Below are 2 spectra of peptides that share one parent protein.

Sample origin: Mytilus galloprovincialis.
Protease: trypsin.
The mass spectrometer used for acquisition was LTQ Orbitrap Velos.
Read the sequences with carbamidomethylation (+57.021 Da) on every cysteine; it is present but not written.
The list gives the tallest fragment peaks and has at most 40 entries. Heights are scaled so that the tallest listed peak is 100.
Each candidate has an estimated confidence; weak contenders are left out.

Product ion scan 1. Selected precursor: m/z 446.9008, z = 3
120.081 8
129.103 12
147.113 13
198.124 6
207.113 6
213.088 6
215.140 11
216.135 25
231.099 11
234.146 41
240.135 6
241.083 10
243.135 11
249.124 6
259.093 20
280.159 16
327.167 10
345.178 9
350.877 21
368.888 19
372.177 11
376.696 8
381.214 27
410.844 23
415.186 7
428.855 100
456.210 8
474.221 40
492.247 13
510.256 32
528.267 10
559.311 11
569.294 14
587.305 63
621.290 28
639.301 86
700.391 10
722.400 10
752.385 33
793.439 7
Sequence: SKEEILEEFSK [firm, 99%]
Fragment annotation: 639.301 [y5], 587.305 [b5], 234.146 [y2], 474.221 [b4], 752.385 [y6], 510.256 [y4], 621.290 [y5-H2O], 381.214 [y3], 216.135 [b2], 259.093 [internal EE], 569.294 [b5-H2O], 147.113 [y1], 492.247 [y4-H2O], 129.103 [y1-H2O], 559.311 [a5], 372.177 [internal EEI], 231.099 [internal EE-CO], 243.135 [internal EI], 215.140 [internal EI-CO], 327.167 [b3-H2O], 700.391 [b6], 241.083 [internal EE-H2O], 345.178 [b3], 376.696 [y6(2+)], 456.210 [b4-H2O], 120.081 [imm F], 198.124 [b2-H2O]

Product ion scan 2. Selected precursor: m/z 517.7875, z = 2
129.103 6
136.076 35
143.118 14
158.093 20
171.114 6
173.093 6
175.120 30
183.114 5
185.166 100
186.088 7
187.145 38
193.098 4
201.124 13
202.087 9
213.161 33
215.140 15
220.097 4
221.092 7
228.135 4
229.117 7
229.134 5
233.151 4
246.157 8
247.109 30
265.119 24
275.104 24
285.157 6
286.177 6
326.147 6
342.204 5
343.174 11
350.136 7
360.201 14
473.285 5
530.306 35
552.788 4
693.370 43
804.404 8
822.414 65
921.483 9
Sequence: LVEYGINAR [firm, 99%]
Fragment annotation: 185.166 [a2], 822.414 [y7], 693.370 [y6], 530.306 [y5], 136.076 [imm Y], 213.161 [b2], 175.120 [y1], 158.093 [y1-NH3], 143.118 [internal GI-CO], 360.201 [y3], 201.124 [internal VE-CO], 343.174 [y3-NH3], 921.483 [y8], 804.404 [y7-H2O], 246.157 [y2], 229.117 [internal VE], 221.092 [internal YG], 186.088 [internal NA], 350.136 [internal EYG], 285.157 [internal GIN], 171.114 [internal GI], 342.204 [b3], 473.285 [y4], 228.135 [internal IN], 193.098 [internal YG-CO]

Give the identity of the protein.
Heterogeneous nuclear ribonucleoprotein R (MGAL_10B033442, A0A8B6EPK5).

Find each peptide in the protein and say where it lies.
LVEYGINAR (27-35), SKEEILEEFSK (250-260).

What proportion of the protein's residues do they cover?
20 of its 605 residues (3%).